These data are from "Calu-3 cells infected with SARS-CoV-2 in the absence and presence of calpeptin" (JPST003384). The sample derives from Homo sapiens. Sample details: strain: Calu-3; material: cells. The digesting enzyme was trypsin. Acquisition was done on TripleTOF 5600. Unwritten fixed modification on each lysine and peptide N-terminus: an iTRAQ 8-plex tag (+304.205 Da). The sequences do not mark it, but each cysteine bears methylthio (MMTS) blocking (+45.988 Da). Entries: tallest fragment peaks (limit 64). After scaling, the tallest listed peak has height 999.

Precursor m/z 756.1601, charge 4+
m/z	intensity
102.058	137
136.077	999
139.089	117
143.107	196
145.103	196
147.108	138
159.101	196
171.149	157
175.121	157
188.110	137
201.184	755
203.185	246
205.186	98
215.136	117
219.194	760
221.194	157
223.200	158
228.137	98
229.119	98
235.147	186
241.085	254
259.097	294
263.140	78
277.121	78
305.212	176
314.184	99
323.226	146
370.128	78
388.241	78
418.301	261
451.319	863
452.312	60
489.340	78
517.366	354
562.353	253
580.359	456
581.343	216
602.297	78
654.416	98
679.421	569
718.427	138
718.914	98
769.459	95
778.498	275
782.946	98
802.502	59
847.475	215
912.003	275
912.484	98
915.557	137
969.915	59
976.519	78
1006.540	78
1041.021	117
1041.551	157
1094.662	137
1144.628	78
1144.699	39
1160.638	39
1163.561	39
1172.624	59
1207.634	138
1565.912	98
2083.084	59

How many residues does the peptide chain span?
Residues: 17.

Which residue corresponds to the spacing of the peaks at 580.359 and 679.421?
Here the gap is 99.062, a match for valine (V) with its residue mass of 99.068.

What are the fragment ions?
y1 +K	451.319
y2 +E	580.359
y3 +V	679.421
y4 +V	778.498
b4	1094.662
b7 2+ +VLE	718.427
b8 2+ +E	782.946
b9 2+ +E	847.475
b10 2+ +E	912.003
b11 2+ +E	976.519
b12 2+ +E	1041.021
y2-H2O	562.353
immonium Y	136.077
intact tag	305.212

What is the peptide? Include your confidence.
KVEEVLEEEEEEYVVEK - 0.99

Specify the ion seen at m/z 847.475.
The annotation at m/z 847.475 is b9 2+, which stands for the first 9 residues (KVEEVLEEE), charge 2+.

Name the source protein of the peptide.
Chromobox protein homolog 1 (CBX1, P83916), residues 9 to 25.